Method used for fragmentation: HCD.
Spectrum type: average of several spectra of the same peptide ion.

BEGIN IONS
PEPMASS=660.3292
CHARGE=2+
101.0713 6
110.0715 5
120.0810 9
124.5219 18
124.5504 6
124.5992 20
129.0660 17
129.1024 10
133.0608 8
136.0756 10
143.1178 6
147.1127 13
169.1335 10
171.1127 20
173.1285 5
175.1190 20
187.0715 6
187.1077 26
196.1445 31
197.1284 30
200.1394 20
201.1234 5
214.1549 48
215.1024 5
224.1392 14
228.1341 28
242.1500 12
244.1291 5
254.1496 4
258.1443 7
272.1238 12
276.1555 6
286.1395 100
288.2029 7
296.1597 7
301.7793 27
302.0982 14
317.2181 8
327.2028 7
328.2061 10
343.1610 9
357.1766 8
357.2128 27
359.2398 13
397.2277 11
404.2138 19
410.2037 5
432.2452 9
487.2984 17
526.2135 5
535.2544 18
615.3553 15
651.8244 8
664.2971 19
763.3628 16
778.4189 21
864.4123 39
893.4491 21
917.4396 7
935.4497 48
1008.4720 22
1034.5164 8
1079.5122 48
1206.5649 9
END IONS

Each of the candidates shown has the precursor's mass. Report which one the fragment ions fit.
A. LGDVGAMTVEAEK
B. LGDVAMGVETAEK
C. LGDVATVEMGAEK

C fits best. Matching the b and y ions to the spectrum gives 8 for A, 8 for B and 12 for C.

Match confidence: high, 99%
Ions assigned:
286.1395 → b(3)
935.4497 → y(9)
864.4123 → y(8)
171.1127 → b(2)
664.2971 → y(6)
404.2138 → y(4)
535.2544 → y(5)
763.3628 → y(7)
147.1127 → y(1)
272.1238 → internal-GDV
129.1024 → y(1)-H2O
1206.5649 → y(12)
343.1610 → internal-GDVA
1034.5164 → y(10)
258.1443 → a(3)
917.4396 → y(9)-H2O
276.1555 → y(2)
143.1178 → a(2)